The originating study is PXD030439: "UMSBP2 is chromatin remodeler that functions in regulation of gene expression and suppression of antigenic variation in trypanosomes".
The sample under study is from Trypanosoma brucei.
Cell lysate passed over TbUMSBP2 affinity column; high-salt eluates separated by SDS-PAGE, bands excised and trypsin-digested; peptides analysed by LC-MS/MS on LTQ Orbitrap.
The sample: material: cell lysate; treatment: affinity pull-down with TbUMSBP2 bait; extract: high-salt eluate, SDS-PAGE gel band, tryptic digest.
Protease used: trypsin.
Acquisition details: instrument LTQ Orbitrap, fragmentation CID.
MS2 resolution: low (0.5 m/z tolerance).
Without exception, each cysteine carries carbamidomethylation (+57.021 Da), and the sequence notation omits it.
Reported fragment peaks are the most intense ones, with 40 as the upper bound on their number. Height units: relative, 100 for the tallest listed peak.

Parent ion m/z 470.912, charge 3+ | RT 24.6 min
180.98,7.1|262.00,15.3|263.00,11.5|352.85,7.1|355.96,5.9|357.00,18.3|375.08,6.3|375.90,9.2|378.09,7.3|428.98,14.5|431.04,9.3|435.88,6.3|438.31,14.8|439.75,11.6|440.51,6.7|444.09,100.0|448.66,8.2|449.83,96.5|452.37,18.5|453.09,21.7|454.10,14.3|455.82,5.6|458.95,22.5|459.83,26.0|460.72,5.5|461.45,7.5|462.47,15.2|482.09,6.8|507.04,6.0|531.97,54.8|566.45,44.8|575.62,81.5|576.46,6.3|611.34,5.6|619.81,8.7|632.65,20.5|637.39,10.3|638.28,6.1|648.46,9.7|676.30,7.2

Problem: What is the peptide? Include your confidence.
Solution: M(+15.99)NSLAQLGKYNR
Confidence: 0.99
Could also be: none found

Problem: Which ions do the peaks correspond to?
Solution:
b2	262.00
y6(2+)	375.90
y7(2+)	439.75
y3	452.37
b4	462.47
y9(2+)	531.97
y10-H2O(2+)	566.45
y10(2+)	575.62
y11(2+)	632.65
y5	637.39

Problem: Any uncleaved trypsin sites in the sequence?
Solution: Yes, 1; the enzyme did not cut after K9.

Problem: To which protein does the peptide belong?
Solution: Fructose-bisphosphate aldolase, glycosomal (ALD, P07752), residues 344 to 355.